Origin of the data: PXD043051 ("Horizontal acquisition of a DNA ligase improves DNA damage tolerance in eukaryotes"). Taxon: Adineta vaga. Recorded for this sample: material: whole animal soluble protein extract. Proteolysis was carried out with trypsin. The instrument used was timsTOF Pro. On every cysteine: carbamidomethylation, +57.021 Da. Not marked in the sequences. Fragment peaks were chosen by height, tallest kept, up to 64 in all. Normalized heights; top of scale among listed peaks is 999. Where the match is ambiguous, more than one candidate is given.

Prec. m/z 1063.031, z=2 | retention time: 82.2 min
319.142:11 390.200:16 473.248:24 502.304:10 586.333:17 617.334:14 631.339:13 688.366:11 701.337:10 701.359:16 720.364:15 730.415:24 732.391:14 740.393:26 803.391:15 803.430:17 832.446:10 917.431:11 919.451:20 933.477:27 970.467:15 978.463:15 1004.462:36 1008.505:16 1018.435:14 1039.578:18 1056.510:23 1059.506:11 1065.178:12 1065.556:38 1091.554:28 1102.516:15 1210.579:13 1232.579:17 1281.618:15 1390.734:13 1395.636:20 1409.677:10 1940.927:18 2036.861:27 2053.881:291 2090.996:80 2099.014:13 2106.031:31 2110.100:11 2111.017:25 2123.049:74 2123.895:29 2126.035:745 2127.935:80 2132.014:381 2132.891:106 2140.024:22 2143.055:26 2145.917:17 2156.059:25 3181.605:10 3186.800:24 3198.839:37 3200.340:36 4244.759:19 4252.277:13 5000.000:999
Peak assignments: y3 = 390.200, y5 = 631.339, y6 = 688.366, y7 = 803.391, y8 = 917.431, y9 = 1004.462, y11 = 1232.579, y12 = 1395.636, y17 = 1940.927, b5 = 502.304, b6 = 617.334, b7 = 730.415, b9 = 1008.505
Best hit: LAVAFDLYDISNDGQIDQK
Confidence: good
Competing matches: none found
Monoisotopic mass: 2124.0375 Da
Explained intensity: 6%
Backbone bonds with an ion: 12 of 18
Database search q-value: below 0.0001
Neutral mass: 2124.047 Da
Order taken from the database: L1-A2, V3-F5, Q15-I16, D17-K19